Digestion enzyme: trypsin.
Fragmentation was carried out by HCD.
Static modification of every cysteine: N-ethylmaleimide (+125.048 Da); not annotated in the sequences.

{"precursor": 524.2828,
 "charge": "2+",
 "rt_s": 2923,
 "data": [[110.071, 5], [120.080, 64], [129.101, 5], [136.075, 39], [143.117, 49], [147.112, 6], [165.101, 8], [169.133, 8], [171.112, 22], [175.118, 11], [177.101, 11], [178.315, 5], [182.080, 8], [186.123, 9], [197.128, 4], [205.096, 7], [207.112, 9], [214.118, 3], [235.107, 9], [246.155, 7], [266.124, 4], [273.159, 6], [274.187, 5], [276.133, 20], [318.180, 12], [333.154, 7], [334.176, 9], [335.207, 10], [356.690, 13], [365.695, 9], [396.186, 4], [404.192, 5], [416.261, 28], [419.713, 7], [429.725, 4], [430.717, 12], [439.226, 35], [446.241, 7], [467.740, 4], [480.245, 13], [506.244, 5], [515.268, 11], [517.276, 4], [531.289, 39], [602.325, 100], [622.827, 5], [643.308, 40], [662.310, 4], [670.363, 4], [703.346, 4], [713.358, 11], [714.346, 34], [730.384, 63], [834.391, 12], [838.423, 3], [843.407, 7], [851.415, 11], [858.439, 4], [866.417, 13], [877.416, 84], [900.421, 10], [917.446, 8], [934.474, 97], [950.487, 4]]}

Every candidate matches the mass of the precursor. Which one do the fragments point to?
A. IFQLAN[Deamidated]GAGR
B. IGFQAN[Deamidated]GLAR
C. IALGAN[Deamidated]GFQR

B, namely IGFQAN[Deamidated]GLAR.

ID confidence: very high, 99%
Fragment matches: 175.118 -> y1 +R, 246.155 -> y2 +A, 416.261 -> y4 +GL, 531.289 -> y5 +N[Deamidated], 602.325 -> y6 +A, 730.384 -> y7 +Q, 365.695 -> y7^2+, 439.226 -> y8^2+ +F, 934.474 -> y9 +G, 467.740 -> y9^2+, 171.112 -> b2 +IG, 318.180 -> b3 +F, 446.241 -> b4 +Q, 517.276 -> b5 +A, 713.358 -> y7-NH3, 430.717 -> y8-NH3^2+, 917.446 -> y9-NH3, 143.117 -> a2, 177.101 -> GF-CO internal, 205.096 -> GF internal, 276.133 -> FQ internal, 333.154 -> GFQ internal, 404.192 -> GFQA internal, 120.080 -> imm(F)